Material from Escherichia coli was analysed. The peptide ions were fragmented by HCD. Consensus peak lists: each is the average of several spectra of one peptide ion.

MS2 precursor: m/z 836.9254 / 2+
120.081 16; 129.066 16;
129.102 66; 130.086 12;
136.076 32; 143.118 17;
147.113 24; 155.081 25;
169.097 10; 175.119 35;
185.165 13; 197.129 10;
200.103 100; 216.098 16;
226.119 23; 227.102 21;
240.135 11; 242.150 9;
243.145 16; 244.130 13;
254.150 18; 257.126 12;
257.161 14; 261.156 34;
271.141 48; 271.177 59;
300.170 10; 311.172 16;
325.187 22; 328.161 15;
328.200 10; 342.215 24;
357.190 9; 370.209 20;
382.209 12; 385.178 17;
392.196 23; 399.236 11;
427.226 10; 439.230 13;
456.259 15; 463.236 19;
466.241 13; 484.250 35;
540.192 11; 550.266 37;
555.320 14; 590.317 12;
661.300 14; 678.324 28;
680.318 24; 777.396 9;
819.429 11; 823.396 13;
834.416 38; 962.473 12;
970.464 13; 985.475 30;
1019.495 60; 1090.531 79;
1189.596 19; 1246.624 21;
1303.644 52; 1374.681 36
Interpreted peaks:
y1 +K	147.113
y2 +N	261.156
y3 +M	392.196
y4 +A	463.236
y5 +S	550.266
y6 +Q	678.324
y7 +V	777.396
y8 +G	834.416
y9 +Q	962.473
y10 +G	1019.495
y11 +A	1090.531
y12 +V	1189.596
y13 +G	1246.624
y14 +G	1303.644
y15 +A	1374.681
b2 +AG	129.066
b3 +A	200.103
b5 +VA	370.209
b6 +G	427.226
b7 +G	484.250
y1-H2O	129.102
y1-NH3	130.086
y2-H2O	243.145
y2-NH3	244.130
y6-NH3	661.300
b7-H2O	466.241
a5	342.215
a6	399.236
a7	456.259
internal QS	216.098
internal AVA	242.150
internal AGQ	257.126
Peptide: AGAVAGGVAGQGVQSAMNK (0.99)
Molecular formula: C68H117N23O24S
Backbone bonds with an ion: 17 of 18
Organism: Escherichia coli
Order taken from the database: A1-G2